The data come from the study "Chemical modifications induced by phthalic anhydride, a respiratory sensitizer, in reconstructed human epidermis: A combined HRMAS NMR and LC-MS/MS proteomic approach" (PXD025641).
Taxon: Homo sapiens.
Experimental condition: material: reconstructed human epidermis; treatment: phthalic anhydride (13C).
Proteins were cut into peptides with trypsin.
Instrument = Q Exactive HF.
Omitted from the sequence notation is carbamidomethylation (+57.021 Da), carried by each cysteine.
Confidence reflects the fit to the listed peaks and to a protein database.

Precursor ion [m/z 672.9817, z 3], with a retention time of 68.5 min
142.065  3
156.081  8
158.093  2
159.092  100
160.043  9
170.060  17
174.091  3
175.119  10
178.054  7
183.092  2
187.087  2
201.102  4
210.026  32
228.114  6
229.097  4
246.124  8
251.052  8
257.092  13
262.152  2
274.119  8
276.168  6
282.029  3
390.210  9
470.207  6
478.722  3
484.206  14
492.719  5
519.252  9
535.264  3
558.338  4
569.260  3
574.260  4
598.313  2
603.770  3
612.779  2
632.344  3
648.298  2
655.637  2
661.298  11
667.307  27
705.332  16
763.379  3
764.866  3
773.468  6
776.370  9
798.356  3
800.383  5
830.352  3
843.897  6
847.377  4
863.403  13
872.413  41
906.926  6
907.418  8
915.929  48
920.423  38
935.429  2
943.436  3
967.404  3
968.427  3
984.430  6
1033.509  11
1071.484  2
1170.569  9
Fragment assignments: 175.119 [y(1)] | 262.152 [y(2)] | 390.210 [y(3)] | 519.252 [y(4)] | 705.332 [y(5)] | 776.370 [y(6)] | 863.403 [y(7)] | 920.423 [y(8)] | 1033.509 [y(9)] | 1170.569 [y(10)] | 764.866 [y(13)(2+)] | 800.383 [y(14)(2+)] | 843.897 [y(15)(2+)] | 872.413 [y(16)(2+)] | 915.929 [y(17)(2+)] | 274.119 [b(2)] | 847.377 [b(8)] | 984.430 [b(9)] | 492.719 [b(9)(2+)] | 158.093 [y(1)-NH3] | 906.926 [y(17)-H2O(2+)] | 907.418 [y(17)-NH3(2+)] | 830.352 [b(8)-NH3] | 967.404 [b(9)-NH3] | 484.206 [b(9)-NH3(2+)] | 569.260 [b(11)-NH3(2+)] | 612.779 [b(12)-NH3(2+)] | 648.298 [b(13)-NH3(2+)] | 246.124 [a(2)] | 667.307 [precursor-NH3(3+)] | 159.092 [immonium W]
Peptide call: WSGSASRN[Deamidated]HLGSAWEQSR
Assignment confidence: 0.75
Runners-up: WSGSASR[Deamidated]NHLGSAWEQSR (confidence 0.25)
The fragments leave the site open.
Neutral mass: 2015.923 Da